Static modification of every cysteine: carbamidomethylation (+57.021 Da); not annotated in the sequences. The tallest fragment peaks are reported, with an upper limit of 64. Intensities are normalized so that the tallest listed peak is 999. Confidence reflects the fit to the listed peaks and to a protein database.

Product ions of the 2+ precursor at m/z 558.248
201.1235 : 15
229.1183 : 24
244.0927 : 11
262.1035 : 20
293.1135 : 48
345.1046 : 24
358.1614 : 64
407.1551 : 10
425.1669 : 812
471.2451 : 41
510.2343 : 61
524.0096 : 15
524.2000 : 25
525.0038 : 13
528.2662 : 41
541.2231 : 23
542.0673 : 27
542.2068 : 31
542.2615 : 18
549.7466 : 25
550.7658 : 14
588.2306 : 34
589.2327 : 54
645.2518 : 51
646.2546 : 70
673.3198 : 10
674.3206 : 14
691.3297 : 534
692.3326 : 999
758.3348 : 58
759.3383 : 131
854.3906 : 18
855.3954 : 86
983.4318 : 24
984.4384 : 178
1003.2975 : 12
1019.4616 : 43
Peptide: DLELGYYEN
Estimated probability: 99%
Not ruled out: nothing close
Modified residues: none
Molecular formula: C50H70N10O19
Source protein: Probable malate:quinone oxidoreductase 2 (mqo2, P65424)
Residues: 490-498
Order not shown by the fragments: D1-L2
Annotated peaks:
ion	m/z
y2 +EN	262.1035
y3 +Y	425.1669
y4 +Y	588.2306
y5 +G	645.2518
y6 +L	758.3348
b2 +DL	229.1183
b3 +E	358.1614
b4 +L	471.2451
b5 +G	528.2662
b6 +Y	691.3297
b7 +Y	854.3906
b8 +E	983.4318
y2-H2O	244.0927
y3-H2O	407.1551
b6-H2O	673.3198
a2	201.1235
int(YE)	293.1135

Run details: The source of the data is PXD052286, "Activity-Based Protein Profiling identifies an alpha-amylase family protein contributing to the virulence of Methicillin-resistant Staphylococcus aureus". The sample is from Staphylococcus aureus. Live cells labelled with biotinylated probes (2 µM) or DMSO, lysed in RIPA, streptavidin enrichment, on-bead trypsin digestion, C18 cleanup; nanoLC C18 60 min gradient, Orbitrap Exploris 480 DDA Top20; Proteome Discoverer 2.5. The sample: strain: USA300 JE2; material: cells; medium: tryptic soy agar with 100 mM MgCl2; time: 24 h growth; extract: streptavidin enrichment of probe-labelled proteins. Proteins were cut into peptides with trypsin. Fragmented using CID.